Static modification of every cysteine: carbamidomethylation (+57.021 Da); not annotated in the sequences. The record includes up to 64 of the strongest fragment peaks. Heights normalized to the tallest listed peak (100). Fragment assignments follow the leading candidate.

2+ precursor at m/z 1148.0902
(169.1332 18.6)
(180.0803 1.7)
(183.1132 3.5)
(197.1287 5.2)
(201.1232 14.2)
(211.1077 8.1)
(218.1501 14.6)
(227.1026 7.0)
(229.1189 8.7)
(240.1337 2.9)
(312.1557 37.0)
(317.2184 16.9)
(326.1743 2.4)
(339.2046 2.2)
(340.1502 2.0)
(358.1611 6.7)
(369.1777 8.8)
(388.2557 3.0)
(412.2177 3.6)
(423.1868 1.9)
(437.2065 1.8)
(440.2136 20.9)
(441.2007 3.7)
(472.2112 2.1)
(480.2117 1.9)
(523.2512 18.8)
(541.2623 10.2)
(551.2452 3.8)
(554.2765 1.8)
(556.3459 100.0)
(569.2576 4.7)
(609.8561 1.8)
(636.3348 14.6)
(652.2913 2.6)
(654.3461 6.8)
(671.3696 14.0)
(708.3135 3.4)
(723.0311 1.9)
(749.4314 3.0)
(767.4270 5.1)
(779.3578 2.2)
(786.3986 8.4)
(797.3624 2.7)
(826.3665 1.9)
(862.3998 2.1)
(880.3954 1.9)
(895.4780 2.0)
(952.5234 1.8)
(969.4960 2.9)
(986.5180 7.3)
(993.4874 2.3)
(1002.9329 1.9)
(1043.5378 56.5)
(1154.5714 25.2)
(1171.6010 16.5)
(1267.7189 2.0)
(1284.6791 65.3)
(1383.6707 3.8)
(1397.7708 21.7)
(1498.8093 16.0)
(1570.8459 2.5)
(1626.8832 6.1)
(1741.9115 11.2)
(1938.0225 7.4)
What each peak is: y2 = 218.1501; y3 = 317.2184; y4 = 388.2557; y6 = 556.3459; y7 = 671.3696; y8 = 786.3986; y10 = 986.5180; y11 = 1043.5378; y12 = 1171.6010; y13 = 1284.6791; y14 = 1397.7708; y15 = 1498.8093; y17 = 1626.8832; y18 = 1741.9115; y20 = 1938.0225; b2 = 229.1189; b3 = 358.1611; b5 = 554.2765; b8 = 797.3624; y7-NH3 = 654.3461; y12-NH3 = 1154.5714; b2-H2O = 211.1077; b3-H2O = 340.1502; b4-H2O = 437.2065; b7-H2O = 708.3135; b8-H2O = 779.3578; b9-H2O = 880.3954; b10-H2O = 993.4874; a2 = 201.1232; int PV-CO = 169.1332; int PV = 197.1287; int EP = 227.1026; int PAA = 240.1337; int PVD = 312.1557; int VEP = 326.1743; int PAAV = 339.2046; int PVDG = 369.1777; int PVDGA = 440.2136; int EPVD = 441.2007; int PVDGAT = 541.2623
Shortlist: {"EVEPVDGATILQGSIDDPAAVAK": "99%"}
Chemical formula: C99H163N25O37; Monoisotopic mass: 2294.1642 Da; Error: +0.7 ppm; Bonds covered: 16 of 22; Organism: Nitrososphaera viennensis; Neutral mass: 2294.166 Da; Order not shown by the fragments: E1-V2, P4-V5, G7-A8, S14-I15, P18-A19, A22-K23

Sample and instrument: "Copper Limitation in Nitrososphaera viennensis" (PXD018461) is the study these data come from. Sample organism: Nitrososphaera viennensis EN76. Recorded for this sample: strain: EN76; material: cells; treatment: copper limitation (TETA chelator); time: 13 days; extract: TRIzol protein extract. Protein digestion was performed with trypsin. The mass spectrometer was Q Exactive Plus. The software merged each recognised isotope cluster into one peak at charge 1.